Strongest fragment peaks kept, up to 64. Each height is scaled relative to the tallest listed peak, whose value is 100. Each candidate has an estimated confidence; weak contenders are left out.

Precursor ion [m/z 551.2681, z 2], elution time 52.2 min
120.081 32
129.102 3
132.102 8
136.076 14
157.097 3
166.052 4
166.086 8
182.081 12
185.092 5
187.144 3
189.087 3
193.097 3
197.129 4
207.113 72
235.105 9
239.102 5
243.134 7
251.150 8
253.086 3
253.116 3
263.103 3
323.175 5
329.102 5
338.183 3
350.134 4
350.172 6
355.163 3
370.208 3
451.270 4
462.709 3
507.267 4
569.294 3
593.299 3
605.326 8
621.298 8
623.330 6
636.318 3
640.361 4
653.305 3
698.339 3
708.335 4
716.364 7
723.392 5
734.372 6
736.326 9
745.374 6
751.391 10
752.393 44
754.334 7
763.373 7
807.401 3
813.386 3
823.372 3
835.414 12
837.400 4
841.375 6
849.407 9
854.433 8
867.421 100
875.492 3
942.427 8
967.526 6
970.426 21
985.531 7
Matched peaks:
* 132.10 = y1
* 605.33 = y5
* 752.39 = y6
* 867.42 = y7
* 235.11 = b2
* 350.13 = b3
* 653.31 = b5
* 970.43 = b8
* 243.13 = y2-18
* 849.41 = y7-18
* 823.37 = b7-18
* 207.11 = a2
* 942.43 = a8
* 189.09 = int TS
* 263.10 = int FD
* 120.08 = immonium F
Possible sequences:
#1 SFDFRTSEI: almost certain
Modifications: none; Molecular formula: C49H72N12O17; Calculated mass: 1100.5138 Da; Bonds covered: 5 of 8; Precursor neutral mass: 1100.522 Da; Residues the ladder does not order: S1-F2, T6-E8

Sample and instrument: Sample organism: Homo sapiens. Sample conditions: strain: C1R.B*35:01; material: B-lymphoblastoid cells; genotype: transfected with HLA-B*35:01; treatment: uninfected; extract: HLA class I peptides immunopurified with W6/32 antibody; fraction: pool 2. There was no protease digestion in this experiment. Which instrument? Q Exactive.